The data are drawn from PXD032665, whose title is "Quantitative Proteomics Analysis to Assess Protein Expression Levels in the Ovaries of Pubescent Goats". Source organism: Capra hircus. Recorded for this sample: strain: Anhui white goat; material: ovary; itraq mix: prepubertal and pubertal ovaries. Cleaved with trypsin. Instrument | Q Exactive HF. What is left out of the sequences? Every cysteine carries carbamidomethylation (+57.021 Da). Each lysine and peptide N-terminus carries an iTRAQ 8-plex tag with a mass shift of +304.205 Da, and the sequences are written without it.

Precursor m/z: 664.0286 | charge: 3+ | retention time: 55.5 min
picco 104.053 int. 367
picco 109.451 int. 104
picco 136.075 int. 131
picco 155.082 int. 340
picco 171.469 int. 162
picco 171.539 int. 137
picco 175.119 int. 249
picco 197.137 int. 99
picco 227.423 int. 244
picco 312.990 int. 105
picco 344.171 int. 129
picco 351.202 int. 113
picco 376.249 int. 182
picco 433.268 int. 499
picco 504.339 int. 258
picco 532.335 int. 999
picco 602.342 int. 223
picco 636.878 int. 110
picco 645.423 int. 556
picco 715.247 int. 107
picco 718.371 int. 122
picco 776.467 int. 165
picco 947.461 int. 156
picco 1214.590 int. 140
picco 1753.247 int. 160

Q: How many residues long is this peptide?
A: Residue count: 15.

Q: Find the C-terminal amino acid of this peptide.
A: R, arginine.

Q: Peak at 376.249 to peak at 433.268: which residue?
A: Taking the difference yields 57.019, in agreement with glycine (G), residue mass 57.021.

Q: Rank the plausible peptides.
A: AGVIMPGLTEDQLWR (prob. 0.99)

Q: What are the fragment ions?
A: y1 +R = 175.119, y4 +QLW = 602.342, y7 +TED = 947.461, b1 +A = 376.249, b2 +G = 433.268, b3 +V = 532.335, b4 +I = 645.423, b5 +M = 776.467, y2-17 = 344.171, a3 = 504.339, internal PG = 155.082, imm(M) = 104.053

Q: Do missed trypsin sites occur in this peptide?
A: Missed sites: 0.